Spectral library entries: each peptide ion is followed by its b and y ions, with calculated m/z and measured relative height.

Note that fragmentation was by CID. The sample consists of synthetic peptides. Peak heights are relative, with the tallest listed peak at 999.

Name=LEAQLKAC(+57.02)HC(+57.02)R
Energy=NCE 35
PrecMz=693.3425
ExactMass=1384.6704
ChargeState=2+
m/z	Intensity	ion
243.134	79	b2
314.171	53	b3
335.150	71	y2
342.208	1	b6^2+
352.142	7	y5^2+
416.189	34	y6^2+
442.230	90	b4
457.742	2	b8^2+
472.209	138	y3
472.731	138	y7^2+
536.761	62	y8^2+
555.314	115	b5
572.279	999	y9^2+
606.287	16	b10^2+
632.239	287	y4
636.800	117	y10^2+
703.276	599	y5
754.446	85	b7
831.371	550	y6
914.476	41	b8
944.455	297	y7
1051.535	66	b9
1072.514	40	y8
1143.551	48	y9
1211.566	39	b10
1272.594	1	y10

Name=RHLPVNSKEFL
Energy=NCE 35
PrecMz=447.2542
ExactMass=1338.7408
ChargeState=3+
m/z	Intensity	ion
132.102	26	y1
147.587	7	b2^2+
204.129	65	b3^2+
252.656	382	b4^2+
279.170	60	y2
294.167	183	b2
302.190	644	b5^2+
312.174	12	y5^2+
359.211	247	b6^2+
369.195	66	y6^2+
402.727	69	b7^2+
407.251	999	b3
408.213	248	y3
418.729	28	y7^2+
467.256	579	y8^2+
504.304	10	b4
523.798	171	y9^2+
531.296	103	b9^2+
536.308	52	y4
592.327	6	y10^2+
603.373	121	b5
604.830	278	b10^2+
623.340	174	y5
717.415	11	b6
737.383	617	y6
804.448	7	b7
836.451	42	y7
932.542	1	b8
933.504	48	y8
1046.588	1	y9
1061.585	1	b9

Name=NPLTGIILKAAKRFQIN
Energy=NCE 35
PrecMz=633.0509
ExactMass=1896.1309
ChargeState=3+
m/z	Intensity	ion
212.103	22	b2
246.145	13	y2
325.187	57	b3
339.190	1	y5^2+
374.203	10	y3
403.238	9	y6^2+
426.235	44	b4
438.756	14	y7^2+
474.275	41	y8^2+
483.256	24	b5
521.272	9	y4
538.322	38	y9^2+
596.340	53	b6
610.890	68	b12^2+
651.406	48	y11^2+
677.373	23	y5
688.940	5	b13^2+
707.948	80	y12^2+
709.424	15	b7
736.459	319	y13^2+
762.475	27	b14^2+
786.983	999	y14^2+
805.468	22	y6
822.508	19	b8
843.525	340	y15^2+
876.505	15	y7
883.046	57	b16^2+
947.542	15	y8
950.603	7	b9
1021.640	27	b10
1075.637	4	y9
1092.678	2	b11

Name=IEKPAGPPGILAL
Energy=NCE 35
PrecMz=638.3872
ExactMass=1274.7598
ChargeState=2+
m/z	Intensity	ion
203.139	41	y2
243.134	66	b2
316.223	48	y3
347.200	3	b7^2+
371.229	85	b3
424.237	19	b9^2+
429.307	13	y4
468.282	15	b4
480.779	82	b10^2+
486.329	16	y5
517.324	153	y11^2+
537.321	181	b11^2+
539.319	140	b5
572.840	551	b12^2+
581.845	109	y12^2+
583.381	78	y6
596.340	185	b6
680.434	246	y7
693.393	43	b7
737.456	136	y8
790.446	34	b8
808.493	21	y9
847.467	39	b9
905.545	999	y10
960.551	257	b10
1033.641	221	y11
1073.635	247	b11
1144.672	35	b12
1162.683	19	y12

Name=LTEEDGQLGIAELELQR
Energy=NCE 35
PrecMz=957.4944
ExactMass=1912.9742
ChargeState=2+
m/z	Intensity	ion
303.178	33	y2
344.182	8	b3
416.262	119	y3
473.224	19	b4
545.304	243	y4
571.332	6	y10^2+
588.251	71	b5
635.362	1	y11^2+
645.273	9	b6
658.388	260	y5
663.872	6	y12^2+
721.386	16	y13^2+
773.331	115	b7
785.907	22	y14^2+
787.431	340	y6
850.429	119	y15^2+
858.468	964	y7
886.415	284	b8
900.952	31	y16^2+
943.437	66	b9
971.552	165	y8
1028.573	999	y9
1056.521	305	b10
1127.558	116	b11
1141.658	399	y10
1256.600	128	b12
1269.716	46	y11
1326.738	207	y12
1369.685	95	b13
1441.765	91	y13
1498.727	108	b14
1570.807	24	y14
1611.811	43	b15
1699.850	11	y15
1739.870	51	b16
1800.897	2	y16

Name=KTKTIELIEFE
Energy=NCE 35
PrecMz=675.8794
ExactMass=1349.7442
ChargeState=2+
m/z	Intensity	ion
230.150	23	b2
286.692	1	b5^2+
295.129	506	y2
351.213	4	b6^2+
358.245	38	b3
407.755	22	b7^2+
424.171	132	y3
459.293	19	b4
464.297	57	b8^2+
528.819	148	b9^2+
537.255	202	y4
561.308	3	y9^2+
572.377	182	b5
602.353	417	b10^2+
611.832	14	y10^2+
650.340	87	y5
701.419	207	b6
779.382	89	y6
814.503	348	b7
892.466	32	y7
927.587	999	b8
993.514	21	y8
1056.630	929	b9
1121.609	36	y9
1203.698	69	b10
1222.656	135	y10

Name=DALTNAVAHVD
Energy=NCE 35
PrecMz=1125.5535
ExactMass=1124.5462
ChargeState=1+
m/z	Intensity	ion
370.172	86	y3
401.203	30	b4
441.209	132	y4
515.246	3	b5
540.278	39	y5
586.283	52	b6
611.315	43	y6
685.352	88	b7
725.358	21	y7
756.389	91	b8
826.405	51	y8
893.448	736	b9
939.489	17	y9
992.516	999	b10
1010.527	160	y10

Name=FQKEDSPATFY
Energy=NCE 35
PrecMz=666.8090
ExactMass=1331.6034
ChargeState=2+
m/z	Intensity	ion
276.134	270	b2
329.150	643	y2
368.169	9	b6^2+
404.229	60	b3
430.197	127	y3
452.214	16	b8^2+
501.234	34	y4
502.738	180	b9^2+
529.245	6	y9^2+
533.272	86	b4
576.272	771	b10^2+
593.275	45	y10^2+
598.287	819	y5
648.299	552	b5
685.319	316	y6
735.331	597	b6
800.346	35	y7
832.384	46	b7
903.421	333	b8
929.389	81	y8
1004.468	999	b9
1057.484	518	y9
1151.537	96	b10
1185.542	7	y10

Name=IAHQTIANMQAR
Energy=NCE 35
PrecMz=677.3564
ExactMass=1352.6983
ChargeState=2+
m/z	Intensity	ion
246.156	18	y2
322.187	103	b3
345.671	3	y6^2+
368.211	2	b7^2+
374.215	34	y3
402.213	8	y7^2+
425.233	1	b8^2+
450.246	101	b4
452.737	3	y8^2+
490.753	3	b9^2+
505.255	46	y4
516.766	19	y9^2+
551.294	68	b5
554.782	5	b10^2+
585.296	999	y10^2+
590.301	6	b11^2+
619.298	135	y5
620.814	87	y11^2+
664.378	125	b6
690.335	317	y6
735.415	66	b7
803.419	170	y7
849.458	37	b8
904.467	412	y8
980.498	33	b9
1032.526	316	y9
1108.557	30	b10
1169.584	13	y10
1179.594	28	b11
1240.621	1	y11

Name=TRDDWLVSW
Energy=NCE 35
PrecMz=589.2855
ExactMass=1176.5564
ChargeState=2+
m/z	Intensity	ion
205.097	157	y1
258.156	6	b2
292.129	642	y2
373.183	12	b3
391.198	97	y3
394.190	2	b6^2+
443.725	29	b7^2+
487.241	67	b8^2+
488.210	13	b4
504.282	43	y4
538.762	5	y8^2+
674.289	56	b5
690.361	10	y5
787.373	185	b6
805.388	1	y6
886.442	999	b7
920.415	5	y7
973.474	259	b8

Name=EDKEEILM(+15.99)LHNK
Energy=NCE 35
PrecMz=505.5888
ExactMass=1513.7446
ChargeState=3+
m/z	Intensity	ion
147.113	41	y1
187.090	16	b3^2+
199.611	57	y3^2+
245.077	69	b2
256.153	121	y4^2+
261.156	915	y2
316.132	5	b5^2+
329.671	329	y5^2+
373.172	61	b3
386.213	660	y6^2+
398.215	587	y3
442.755	803	y7^2+
502.214	13	b4
507.276	26	y8^2+
511.299	541	y4
559.276	3	b9^2+
571.797	374	y9^2+
627.805	373	b10^2+
631.257	153	b5
635.845	340	y10^2+
658.334	999	y5
684.827	770	b11^2+
693.358	181	y11^2+
744.341	195	b6
771.418	339	y6
857.425	36	b7
884.502	7	y7
1004.461	13	b8
1013.545	4	y8
1117.545	23	b9
1254.604	2	b10

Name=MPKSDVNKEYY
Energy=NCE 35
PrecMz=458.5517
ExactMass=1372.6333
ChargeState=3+
m/z	Intensity	ion
179.101	1	b3^2+
182.081	64	y1
229.101	3	b2
280.131	7	b5^2+
329.665	19	b6^2+
345.145	16	y2
357.195	15	b3
358.666	13	y5^2+
386.687	4	b7^2+
408.200	10	y6^2+
450.734	5	b8^2+
465.714	1	y7^2+
474.187	2	y3
509.230	4	y8^2+
515.255	18	b9^2+
559.254	16	b5
573.277	31	y9^2+
596.787	172	b10^2+
602.282	15	y4
621.804	999	y10^2+
658.323	9	b6
716.325	43	y5
772.366	3	b7
815.393	5	y6
900.461	1	b8
930.420	1	y7
1017.452	4	y8
1029.503	1	b9
1145.547	1	y9

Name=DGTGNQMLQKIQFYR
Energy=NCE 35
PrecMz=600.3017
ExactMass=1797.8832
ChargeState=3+
m/z	Intensity	ion
173.056	3	b2
175.119	8	y1
243.129	15	y3^2+
274.103	37	b3
307.158	20	y4^2+
331.125	11	b4
338.182	46	y2
363.700	28	y5^2+
427.748	200	y6^2+
445.168	11	b5
485.251	232	y3
491.777	170	y7^2+
537.256	999	b10^2+
548.319	165	y8^2+
593.798	62	b11^2+
613.309	502	y4
657.827	145	b12^2+
677.869	135	y10^2+
704.267	31	b7
726.393	70	y5
731.361	22	b13^2+
734.890	210	y11^2+
763.401	649	y12^2+
812.893	36	b14^2+
813.925	123	y13^2+
817.351	29	b8
842.435	9	y14^2+
854.488	9	y6
945.409	50	b9
982.547	5	y7
1073.504	28	b10
1186.589	3	b11